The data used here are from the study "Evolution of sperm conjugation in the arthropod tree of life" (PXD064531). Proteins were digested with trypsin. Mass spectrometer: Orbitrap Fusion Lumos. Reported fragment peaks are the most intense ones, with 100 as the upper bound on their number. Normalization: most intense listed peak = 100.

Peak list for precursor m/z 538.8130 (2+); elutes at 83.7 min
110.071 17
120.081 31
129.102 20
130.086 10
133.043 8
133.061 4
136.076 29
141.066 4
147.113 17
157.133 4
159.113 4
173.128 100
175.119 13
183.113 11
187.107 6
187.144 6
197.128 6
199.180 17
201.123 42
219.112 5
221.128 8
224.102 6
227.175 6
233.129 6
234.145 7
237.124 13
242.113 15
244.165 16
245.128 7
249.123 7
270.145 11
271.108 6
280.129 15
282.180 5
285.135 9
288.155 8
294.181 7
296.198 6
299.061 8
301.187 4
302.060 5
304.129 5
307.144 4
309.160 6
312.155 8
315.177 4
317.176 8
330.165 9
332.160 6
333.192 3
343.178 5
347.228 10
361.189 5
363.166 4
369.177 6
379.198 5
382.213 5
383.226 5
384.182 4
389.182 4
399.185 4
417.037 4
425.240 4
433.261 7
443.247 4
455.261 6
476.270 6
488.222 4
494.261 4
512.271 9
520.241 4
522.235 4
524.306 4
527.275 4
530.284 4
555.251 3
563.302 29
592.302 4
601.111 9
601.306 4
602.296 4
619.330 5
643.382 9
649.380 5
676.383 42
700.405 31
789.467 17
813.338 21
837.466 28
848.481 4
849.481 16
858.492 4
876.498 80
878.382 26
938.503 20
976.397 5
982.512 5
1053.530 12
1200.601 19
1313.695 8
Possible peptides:
1. SLSLLSELSK (confident, 99%)
Theoretical neutral mass: 1075.6125 Da; Precursor mass error: -1.0 ppm; Intensity explained: 40%; Backbone bonds with an ion: 8 of 9; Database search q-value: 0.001; Protein: (S)-3-amino-2-methylpropionate transaminase (g.22801, A0A1B6GQH7); Location: 53-62; Measured neutral mass: 1075.611 Da; Order not shown by the fragments: S1-L2
Labelled peaks: 147.113 is y1; 234.145 is y2; 347.228 is y3; 476.270 is y4; 563.302 is y5; 676.383 is y6; 789.467 is y7; 876.498 is y8; 201.123 is b2; 288.155 is b3; 129.102 is y1-H2O; 130.086 is y1-NH3; 858.492 is y8-H2O; 183.113 is b2-H2O; 270.145 is b3-H2O; 383.226 is b4-H2O; 173.128 is a2; 312.155 is internal-LSE-H2O; 330.165 is internal-LSE; 443.247 is internal-LLSE
Likely also present: VSLLFDTHGNIAGLR, charge 3, m/z 538.30; its peaks: 175.119 is y1; 187.107 is b2; 700.405 is y7; 837.466 is y8; 1200.601 is y11; 1313.695 is y12